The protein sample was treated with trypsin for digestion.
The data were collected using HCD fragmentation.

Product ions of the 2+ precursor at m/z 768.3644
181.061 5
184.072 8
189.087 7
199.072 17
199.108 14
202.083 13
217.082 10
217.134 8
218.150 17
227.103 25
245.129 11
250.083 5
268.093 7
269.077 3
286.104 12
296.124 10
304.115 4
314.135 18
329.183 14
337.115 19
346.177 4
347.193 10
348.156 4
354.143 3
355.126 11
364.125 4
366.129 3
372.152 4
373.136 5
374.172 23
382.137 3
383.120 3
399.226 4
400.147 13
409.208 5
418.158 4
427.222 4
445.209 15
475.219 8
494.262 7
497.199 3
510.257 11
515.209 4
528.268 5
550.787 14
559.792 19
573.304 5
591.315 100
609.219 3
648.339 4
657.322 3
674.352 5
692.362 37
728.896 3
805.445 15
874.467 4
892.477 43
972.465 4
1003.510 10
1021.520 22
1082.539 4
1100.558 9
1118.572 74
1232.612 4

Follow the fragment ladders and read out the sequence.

Precursor m/z 768.3644, charge 2+, neutral mass 1534.714 Da.

Reading from the C-terminal end, the y series starts at water plus a proton (19.018):
y2 218.150: +199.132 = a gap that could be A + K
y3 347.193: +129.043 = E
y4 494.262: +147.069 = F
y5 591.315: +97.053 = P
y6 692.362: +101.047 = T
y7 805.445: +113.083 = L/I
y8 892.477: +87.032 = S
y9 1021.520: +129.043 = E
y10 1118.572: +97.052 = P
y11 1232.612: +114.040 = N
From the last y ion to the intact peptide (MH+): 303.11 = a stretch of undetermined residues

We read the b series from the N-terminus, starting from a proton (1.007):
b2 217.082: +216.075 = a gap that could be C + L/I, or D + T, or E + S
b3 304.115: +87.033 = S
b4 418.158: +114.043 = N
b5 515.209: +97.051 = P

That gives [gap 216.075]SNPESLTPFE[gap 199.132]; these steps do not settle the rest. I and L are not distinguished.

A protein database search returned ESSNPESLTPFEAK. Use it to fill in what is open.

Gap 216.075 -> ES (216.075)
Gap 199.132 -> AK (199.132)
Its calculated mass is 1534.715 Da, and the precursor gives 1534.714.

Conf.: 99%
Assigned peaks:
* 218.150 = y2 +AK
* 347.193 = y3 +E
* 494.262 = y4 +F
* 591.315 = y5 +P
* 692.362 = y6 +T
* 805.445 = y7 +L
* 892.477 = y8 +S
* 1021.520 = y9 +E
* 1118.572 = y10 +P
* 559.792 = y10^2+
* 1232.612 = y11 +N
* 217.082 = b2 +ES
* 304.115 = b3 +S
* 418.158 = b4 +N
* 515.209 = b5 +P
* 329.183 = y3-18
* 573.304 = y5-18
* 674.352 = y6-18
* 874.467 = y8-18
* 1003.510 = y9-18
* 1100.558 = y10-18
* 550.787 = y10-18^2+
* 199.072 = b2-18
* 286.104 = b3-18
* 400.147 = b4-18
* 497.199 = b5-18
* 189.087 = a2
* 184.072 = int. SN-18
* 199.108 = int. TP
* 202.083 = int. SN
* 217.134 = int. PF-28
* 227.103 = int. PE
* 245.129 = int. PF
* 296.124 = int. PES-18
* 314.135 = int. PES
* 346.177 = int. TPF
* 348.156 = int. FEA
* 374.172 = int. PFE
* 399.226 = int. SLTP
* 427.222 = int. PESL
* 445.209 = int. PFEA
* 475.219 = int. TPFE
* 528.268 = int. PESLT